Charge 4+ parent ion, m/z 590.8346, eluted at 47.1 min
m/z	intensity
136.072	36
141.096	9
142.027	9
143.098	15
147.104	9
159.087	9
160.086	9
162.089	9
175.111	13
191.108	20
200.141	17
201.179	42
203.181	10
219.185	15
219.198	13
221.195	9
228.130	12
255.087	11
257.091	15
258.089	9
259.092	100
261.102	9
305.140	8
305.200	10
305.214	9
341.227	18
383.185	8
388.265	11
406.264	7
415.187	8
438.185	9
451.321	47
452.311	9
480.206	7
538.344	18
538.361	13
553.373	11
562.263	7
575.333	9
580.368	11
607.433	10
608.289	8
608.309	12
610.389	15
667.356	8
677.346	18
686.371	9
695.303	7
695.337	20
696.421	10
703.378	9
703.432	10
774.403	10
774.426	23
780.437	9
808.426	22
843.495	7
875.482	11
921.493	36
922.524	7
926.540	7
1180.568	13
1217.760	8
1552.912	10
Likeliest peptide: [iTRAQ8plex]-MGDSLFGEGLTLLDK[iTRAQ8plex]R (90%)
Modified residues: an iTRAQ 8-plex tag on the N-terminus and an iTRAQ 8-plex tag on K15 | Molecular formula: C90[13C]14H174N26[15N]2O31S | Theoretical neutral mass: 2359.3031 Da | Precursor error: +2.6 ppm | Bond coverage: 6 of 15 | Order taken from the database: M1-D3, G7-E8, G9-D14, K15-R16
Fragment assignments:
305.21: intact tag
607.43: y2
608.31: b3
610.39: y8++
695.34: b4
703.43: y10++
808.43: b5
1180.57: b9-H2O
1552.91: y11

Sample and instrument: This sample is of Arachis hypogaea origin. The sample: run type: fraction series; material: shell; extract: high-pH reversed-phase peptide fraction; itraq channels: mixed treatment conditions. Proteins were proteolysed with trypsin. The measurements were made on TripleTOF 5600.